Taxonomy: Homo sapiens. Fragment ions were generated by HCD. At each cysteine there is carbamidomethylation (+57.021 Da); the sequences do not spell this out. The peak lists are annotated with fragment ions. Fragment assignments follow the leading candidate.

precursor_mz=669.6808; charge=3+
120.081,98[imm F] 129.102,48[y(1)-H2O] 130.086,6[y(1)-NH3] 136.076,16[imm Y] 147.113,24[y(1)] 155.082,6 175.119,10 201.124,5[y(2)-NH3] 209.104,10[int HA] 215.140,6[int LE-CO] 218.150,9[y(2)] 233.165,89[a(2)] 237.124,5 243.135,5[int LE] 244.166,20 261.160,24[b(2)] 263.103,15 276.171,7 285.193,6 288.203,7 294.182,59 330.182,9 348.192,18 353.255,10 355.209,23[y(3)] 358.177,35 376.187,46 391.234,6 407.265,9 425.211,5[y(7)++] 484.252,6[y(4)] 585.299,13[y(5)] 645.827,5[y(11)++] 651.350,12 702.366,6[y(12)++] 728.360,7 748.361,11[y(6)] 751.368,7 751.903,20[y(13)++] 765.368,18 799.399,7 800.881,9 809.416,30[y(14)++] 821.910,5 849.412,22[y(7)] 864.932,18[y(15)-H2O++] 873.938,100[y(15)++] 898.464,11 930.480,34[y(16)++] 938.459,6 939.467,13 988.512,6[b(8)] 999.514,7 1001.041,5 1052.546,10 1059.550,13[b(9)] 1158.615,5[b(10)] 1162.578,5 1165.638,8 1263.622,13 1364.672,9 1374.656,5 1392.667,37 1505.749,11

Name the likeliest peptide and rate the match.
FLEN[+0.9840]VIRDAVTYTEHAK
Chance of being right: 99%

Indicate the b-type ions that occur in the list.
b2, b8, b9 and b10.